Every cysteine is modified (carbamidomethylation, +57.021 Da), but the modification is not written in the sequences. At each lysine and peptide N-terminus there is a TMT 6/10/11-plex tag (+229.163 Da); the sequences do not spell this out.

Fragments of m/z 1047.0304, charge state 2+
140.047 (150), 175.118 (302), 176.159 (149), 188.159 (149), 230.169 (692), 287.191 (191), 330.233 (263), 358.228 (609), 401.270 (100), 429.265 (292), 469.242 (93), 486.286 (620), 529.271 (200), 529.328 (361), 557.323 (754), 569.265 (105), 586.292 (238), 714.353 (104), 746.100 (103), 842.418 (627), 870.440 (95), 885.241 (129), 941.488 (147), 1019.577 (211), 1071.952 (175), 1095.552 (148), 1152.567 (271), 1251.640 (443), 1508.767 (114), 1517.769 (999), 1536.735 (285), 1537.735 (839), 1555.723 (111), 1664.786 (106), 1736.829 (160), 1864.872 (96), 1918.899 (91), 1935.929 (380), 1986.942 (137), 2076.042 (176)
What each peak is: {"y1 +R": 175.12, "y5": 529.27, "y6 +G": 586.29, "y7 +Q": 714.35, "y9 +GV": 870.44, "y12 +GPQ": 1152.57, "y13 +V": 1251.64, "y16 +P[+15.9949]GD": 1536.74, "y18 +GA": 1664.79, "b1 +G": 287.19, "b2 +A": 358.23, "b3 +A": 429.27, "b4 +G": 486.29, "b5 +A": 557.32, "b8 +P[+15.9949]GD": 842.42, "b9 +V": 941.49, "b11 +GP": 1095.55, "y6-NH3": 569.27, "a2": 330.23, "a3": 401.27, "a5": 529.33, "intact tag": 230.17}
Likeliest peptide: GAAGAP[+15.9949]GDVGPQGVQGP[+15.9949]P[+15.9949]GAR
Chance of being right: 0.70
Precursor neutral mass: 2092.046 Da

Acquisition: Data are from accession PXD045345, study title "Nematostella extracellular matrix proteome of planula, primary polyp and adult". Species of origin: Nematostella vectensis. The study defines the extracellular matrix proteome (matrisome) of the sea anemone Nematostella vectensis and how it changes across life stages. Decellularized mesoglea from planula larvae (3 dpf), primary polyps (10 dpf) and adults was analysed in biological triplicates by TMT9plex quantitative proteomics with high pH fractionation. Sample details: material: decellularized mesoglea (extracellular matrix). Protease: trypsin. Recorded on Q Exactive.